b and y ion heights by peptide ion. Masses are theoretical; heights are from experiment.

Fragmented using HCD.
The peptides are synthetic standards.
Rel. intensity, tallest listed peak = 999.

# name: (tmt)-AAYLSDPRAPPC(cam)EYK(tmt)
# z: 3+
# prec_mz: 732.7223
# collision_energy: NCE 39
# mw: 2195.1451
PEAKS
301.207 <110> <b1>
372.244 <150> <b2>
376.276 <120> <y1>
463.236 <40> <y5^2>
511.763 <150> <y6^2>
535.308 <150> <b3>
539.339 <50> <y2>
625.332 <10> <y8^2>
648.392 <70> <b4>
668.382 <30> <y3>
673.858 <999> <y9^2>
735.424 <40> <b5>
828.412 <20> <y4>
850.451 <400> <b6>
925.465 <50> <y5>
1022.518 <70> <y6>
1093.555 <30> <y7>

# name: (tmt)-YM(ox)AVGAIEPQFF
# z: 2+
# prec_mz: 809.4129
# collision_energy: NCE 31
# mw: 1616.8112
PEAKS
166.086 <110> <y1>
313.155 <260> <y2>
393.234 <50> <b1>
441.213 <40> <y3>
538.266 <519> <y4>
540.269 <70> <b2>
611.306 <100> <b3>
667.309 <20> <y5>
710.374 <230> <b4>
767.396 <180> <b5>
838.433 <569> <b6>
951.517 <410> <b7>
1080.560 <999> <b8>
1305.671 <60> <b10>

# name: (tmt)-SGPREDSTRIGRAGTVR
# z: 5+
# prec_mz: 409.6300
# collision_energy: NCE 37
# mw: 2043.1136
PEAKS
175.119 <999> <y1>
274.187 <190> <y2>
314.192 <180> <b4^2>
317.202 <280> <b1>
358.712 <340> <y7^2>
362.888 <30> <y10^3>
374.224 <849> <b2>
375.235 <220> <y3>
378.714 <80> <b5^2>
391.899 <460> <y11^3>
405.881 <90> <b9^3>
415.254 <400> <y8^2>
430.241 <140> <y12^3>
432.257 <240> <y4>
436.227 <759> <b6^2>
462.583 <80> <b11^3>
473.255 <210> <y13^3>
479.743 <110> <b7^2>
503.294 <230> <y5>
530.267 <60> <b8^2>

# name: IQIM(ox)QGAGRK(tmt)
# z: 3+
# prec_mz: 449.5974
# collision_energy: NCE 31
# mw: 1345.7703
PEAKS
242.150 <301> <b2>
295.203 <27> <y3^2>
330.721 <27> <y4^2>
355.234 <14> <b3>
359.232 <123> <y5^2>
376.276 <68> <y1>
423.261 <192> <y6^2>
496.779 <397> <y7^2>
502.269 <14> <b4>
553.321 <999> <y8^2>
617.350 <438> <y9^2>

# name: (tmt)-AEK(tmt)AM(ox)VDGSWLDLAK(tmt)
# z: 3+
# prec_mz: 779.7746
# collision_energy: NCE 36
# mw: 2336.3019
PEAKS
301.207 <137> <b1>
376.276 <794> <y1>
394.258 <96> <b3^2>
394.758 <41> <y5^2>
429.776 <219> <b4^2>
430.250 <123> <b2>
447.313 <698> <y2>
503.294 <164> <b5^2>
552.828 <55> <b6^2>
560.397 <999> <y3>
610.341 <534> <b7^2>
638.852 <96> <b8^2>
675.424 <985> <y4>
682.368 <287> <b9^2>
775.408 <178> <b10^2>
775.908 <123> <y12^2>
787.508 <96> <b3>
788.508 <602> <y5>
831.950 <68> <b11^2>
889.463 <315> <b12^2>
946.005 <68> <b13^2>
954.537 <27> <y13^2>
974.587 <246> <y6>
981.524 <68> <b14^2>
1005.580 <41> <b5>
1061.619 <123> <y7>
1104.649 <27> <b6>
1118.641 <643> <y8>
1219.676 <41> <b7>
1233.668 <178> <y9>
1332.736 <82> <y10>

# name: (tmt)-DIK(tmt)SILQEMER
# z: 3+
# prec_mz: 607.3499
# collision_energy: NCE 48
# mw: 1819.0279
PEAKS
175.119 <999> <y1>
304.162 <90> <y2>
345.197 <759> <b1>
408.273 <160> <b3^2>
435.202 <260> <y3>
451.789 <460> <b4^2>
458.281 <200> <b2>
508.331 <480> <b5^2>
564.245 <60> <y4>
564.873 <290> <b6^2>
628.903 <190> <b7^2>
692.303 <70> <y5>
693.424 <70> <b8^2>
805.387 <110> <y6>
815.539 <40> <b3>
902.571 <30> <b4>
918.471 <40> <y7>
1005.503 <80> <y8>

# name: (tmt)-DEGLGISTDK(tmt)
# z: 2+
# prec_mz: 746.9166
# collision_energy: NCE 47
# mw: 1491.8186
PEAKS
345.197 <999> <b1>
376.276 <779> <y1>
474.240 <460> <b2>
491.303 <110> <y2>
531.261 <579> <b3>
592.350 <70> <y3>
644.345 <250> <b4>
679.382 <120> <y4>
701.367 <470> <b5>
792.466 <20> <y5>
814.451 <60> <b6>
849.488 <50> <y6>
901.483 <20> <b7>
1019.593 <10> <y8>
1117.557 <20> <b9>

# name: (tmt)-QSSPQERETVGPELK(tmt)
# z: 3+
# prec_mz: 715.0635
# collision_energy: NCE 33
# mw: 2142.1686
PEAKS
358.229 <622> <b1>
376.276 <530> <y1>
445.261 <153> <b2>
489.360 <652> <y2>
521.778 <275> <b7^2>
532.293 <591> <b3>
586.299 <92> <b8^2>
629.372 <520> <y9^2>
636.823 <143> <b9^2>
686.357 <265> <b10^2>
757.404 <143> <b5>
772.477 <948> <y5>
806.449 <336> <y12^2>
827.915 <612> <b13^2>
849.965 <347> <y13^2>
871.545 <102> <y6>
884.457 <275> <b14^2>
886.447 <357> <b6>
893.481 <999> <y14^2>
972.593 <285> <y7>
1101.635 <122> <y8>

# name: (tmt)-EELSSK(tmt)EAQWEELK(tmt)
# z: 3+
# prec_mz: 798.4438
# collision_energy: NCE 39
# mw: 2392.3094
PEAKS
359.213 <519> <b1>
376.276 <999> <y1>
488.255 <729> <b2>
489.360 <629> <y2>
566.834 <220> <b6^2>
601.339 <320> <b3>
618.402 <500> <y3>
631.356 <649> <b7^2>
666.874 <410> <b8^2>
688.371 <260> <b4>
730.904 <679> <b9^2>
747.445 <470> <y4>
775.404 <150> <b5>
809.964 <270> <y9^2>
823.943 <180> <b10^2>
853.480 <70> <y10^2>
888.464 <310> <b11^2>
896.996 <100> <y11^2>
933.524 <390> <y5>
952.986 <330> <b12^2>
1009.528 <100> <b13^2>
1018.059 <70> <y13^2>
1061.583 <90> <y6>
1132.620 <200> <y7>
1261.663 <110> <y8>
1332.741 <40> <b8>
1460.800 <50> <b9>